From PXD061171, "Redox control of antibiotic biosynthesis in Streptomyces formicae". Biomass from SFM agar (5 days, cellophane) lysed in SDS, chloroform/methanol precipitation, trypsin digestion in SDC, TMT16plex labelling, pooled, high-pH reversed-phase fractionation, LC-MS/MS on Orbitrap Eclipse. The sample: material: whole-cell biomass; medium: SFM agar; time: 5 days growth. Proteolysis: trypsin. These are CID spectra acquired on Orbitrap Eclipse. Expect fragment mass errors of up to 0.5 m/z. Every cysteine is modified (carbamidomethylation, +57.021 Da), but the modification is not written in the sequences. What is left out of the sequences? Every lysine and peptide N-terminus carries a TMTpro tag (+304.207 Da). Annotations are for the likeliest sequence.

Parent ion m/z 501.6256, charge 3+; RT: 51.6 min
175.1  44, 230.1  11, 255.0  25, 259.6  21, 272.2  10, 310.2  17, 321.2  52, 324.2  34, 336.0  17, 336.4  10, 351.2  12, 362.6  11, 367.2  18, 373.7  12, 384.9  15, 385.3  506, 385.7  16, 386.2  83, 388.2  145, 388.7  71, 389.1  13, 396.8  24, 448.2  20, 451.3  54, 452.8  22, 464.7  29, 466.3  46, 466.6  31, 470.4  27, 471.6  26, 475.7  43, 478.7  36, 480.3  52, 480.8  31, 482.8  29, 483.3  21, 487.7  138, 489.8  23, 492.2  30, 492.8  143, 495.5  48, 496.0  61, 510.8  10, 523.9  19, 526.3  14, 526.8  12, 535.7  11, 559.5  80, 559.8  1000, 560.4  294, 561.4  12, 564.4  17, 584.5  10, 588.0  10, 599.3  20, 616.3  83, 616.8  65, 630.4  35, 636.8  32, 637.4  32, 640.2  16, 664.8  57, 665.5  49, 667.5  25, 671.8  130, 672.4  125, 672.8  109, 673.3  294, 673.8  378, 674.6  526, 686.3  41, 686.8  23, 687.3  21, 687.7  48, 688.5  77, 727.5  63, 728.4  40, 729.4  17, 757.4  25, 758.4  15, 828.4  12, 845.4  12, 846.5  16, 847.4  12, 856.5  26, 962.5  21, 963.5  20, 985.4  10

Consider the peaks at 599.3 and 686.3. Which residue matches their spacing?
Observed 87.0, residue mass 87.0, matched to serine (S).

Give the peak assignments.
y1 at 175.1, y3 at 385.3, y5 at 599.3, y6 at 686.3, y7 at 757.4, y8 at 856.5, b6^2 at 452.8, b8^2 at 559.8, b9^2 at 616.3, y4-NH3 at 483.3, b3-NH3 at 630.4, y7 M+1 at 758.4

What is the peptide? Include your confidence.
GREVASVDLPR
Certainty: 0.99